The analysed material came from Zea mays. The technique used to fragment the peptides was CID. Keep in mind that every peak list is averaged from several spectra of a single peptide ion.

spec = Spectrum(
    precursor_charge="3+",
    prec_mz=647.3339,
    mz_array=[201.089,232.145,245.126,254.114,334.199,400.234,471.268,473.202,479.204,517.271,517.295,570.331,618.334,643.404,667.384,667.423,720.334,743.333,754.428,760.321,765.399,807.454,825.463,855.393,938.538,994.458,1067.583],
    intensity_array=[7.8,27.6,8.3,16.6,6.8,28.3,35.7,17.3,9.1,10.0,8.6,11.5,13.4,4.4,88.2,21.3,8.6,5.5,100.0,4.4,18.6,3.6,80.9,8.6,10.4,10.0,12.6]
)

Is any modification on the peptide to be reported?
Yes. Modification(s): acetylation on the N-terminus.

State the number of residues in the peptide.
It contains 18 residues.

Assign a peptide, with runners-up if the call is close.
[+42.0106]-ASANSWTLEIASPVAPQR (confident)

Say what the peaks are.
b2 (201.09), b3-H2O (254.11), y6²⁺ (334.20), y3 (400.23), y4 (471.27), b5 (473.20), y5 (570.33), y6 (667.38), y7 (754.43), b7 (760.32), y8-H2O (807.45), y8 (825.46), b8-H2O (855.39), y9 (938.54), y10 (1067.58)

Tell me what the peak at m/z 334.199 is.
The peak at m/z 334.199 is y6²⁺: the last 6 residues (PVAPQR), charge 2+.